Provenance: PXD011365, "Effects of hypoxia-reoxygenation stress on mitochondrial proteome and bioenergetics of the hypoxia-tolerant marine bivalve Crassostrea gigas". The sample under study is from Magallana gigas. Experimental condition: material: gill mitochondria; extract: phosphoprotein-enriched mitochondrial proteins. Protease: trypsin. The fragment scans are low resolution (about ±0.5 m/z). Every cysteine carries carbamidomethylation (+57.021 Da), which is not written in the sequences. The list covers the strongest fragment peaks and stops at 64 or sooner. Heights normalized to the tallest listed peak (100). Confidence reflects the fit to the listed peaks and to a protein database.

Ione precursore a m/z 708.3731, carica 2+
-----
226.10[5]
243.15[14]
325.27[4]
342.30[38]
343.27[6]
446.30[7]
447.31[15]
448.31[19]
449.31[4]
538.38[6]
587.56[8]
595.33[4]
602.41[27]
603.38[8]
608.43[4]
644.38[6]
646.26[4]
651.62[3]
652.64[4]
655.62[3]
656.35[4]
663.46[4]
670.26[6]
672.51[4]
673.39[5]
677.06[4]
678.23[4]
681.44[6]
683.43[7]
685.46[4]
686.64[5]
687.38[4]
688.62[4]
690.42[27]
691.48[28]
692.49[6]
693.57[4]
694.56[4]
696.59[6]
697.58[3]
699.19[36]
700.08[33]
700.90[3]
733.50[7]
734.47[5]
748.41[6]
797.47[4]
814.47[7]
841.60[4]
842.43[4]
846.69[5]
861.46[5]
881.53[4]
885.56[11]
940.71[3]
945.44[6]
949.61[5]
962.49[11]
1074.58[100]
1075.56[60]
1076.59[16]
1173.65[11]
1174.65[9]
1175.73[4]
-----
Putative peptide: NQVPMLMGPLSTK
How sure: secure
Competing matches: n/a
Modified residues: none; Chemical formula: C61H106N16O18S2; Precursor mass error: +0.3 ppm; Intensity explained: 52%; Cleavages seen: 5 of 12; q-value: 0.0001; Precursor neutral mass: 1414.732 Da; Residues whose order the peaks leave open: N1-Q2, P4-L6, G8-P9, L10-K13
What each peak is:
y4 448.31
y6 602.41
y7 733.50
y10 1074.58
y11 1173.65
b2 243.15
b3 342.30
b6 683.43
b7 814.47
b2-NH3 226.10
b3-NH3 325.27
b7-NH3 797.47
p-H2O²⁺ 699.19
y4 M+1 449.31
y6 M+1 603.38
y10 M+1 1075.56
y11 M+1 1174.65